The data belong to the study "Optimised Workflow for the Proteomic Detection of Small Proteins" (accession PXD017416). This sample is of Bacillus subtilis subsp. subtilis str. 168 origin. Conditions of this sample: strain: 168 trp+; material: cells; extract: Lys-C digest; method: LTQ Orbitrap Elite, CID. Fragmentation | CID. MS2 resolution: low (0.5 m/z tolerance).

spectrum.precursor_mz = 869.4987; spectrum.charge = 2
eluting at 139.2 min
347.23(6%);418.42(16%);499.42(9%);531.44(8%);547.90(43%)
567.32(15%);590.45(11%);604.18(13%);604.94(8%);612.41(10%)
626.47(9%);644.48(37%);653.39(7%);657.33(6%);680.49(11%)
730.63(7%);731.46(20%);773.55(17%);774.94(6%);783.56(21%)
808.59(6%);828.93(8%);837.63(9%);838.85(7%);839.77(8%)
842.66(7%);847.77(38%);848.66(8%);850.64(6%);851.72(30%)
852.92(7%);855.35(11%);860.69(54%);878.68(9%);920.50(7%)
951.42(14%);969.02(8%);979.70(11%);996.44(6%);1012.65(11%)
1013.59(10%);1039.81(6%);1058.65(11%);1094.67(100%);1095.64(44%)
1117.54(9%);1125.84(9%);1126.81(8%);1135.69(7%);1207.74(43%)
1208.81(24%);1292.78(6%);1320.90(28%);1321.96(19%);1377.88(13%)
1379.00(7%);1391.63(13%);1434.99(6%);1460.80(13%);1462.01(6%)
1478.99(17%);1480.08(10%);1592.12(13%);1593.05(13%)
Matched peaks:
- y(4), 418.42
- y(5), 531.44
- y(6), 644.48
- y(10), 1135.69
- b(5), 731.46
- b(6), 878.68
- b(7), 979.70
- b(8), 1094.67
- b(8)^2, 547.90
- b(9), 1207.74
- b(10), 1320.90
- b(11), 1377.88
- b(12), 1478.99
- b(13), 1592.12
- y(6)-H2O, 626.47
- y(8)-H2O, 842.66
- a(6), 850.64
- a(10), 1292.78
- b(8)+i, 1095.64
- b(9)+i, 1208.81
- b(10)+i, 1321.96
- b(11)+i, 1379.00
- b(12)+i, 1480.08
- b(13)+i, 1593.05
Peptide candidates:
  [+57.0215]-YIRLQFTDILGTIK (prob. 60%)
Neutral mass: 1736.983 Da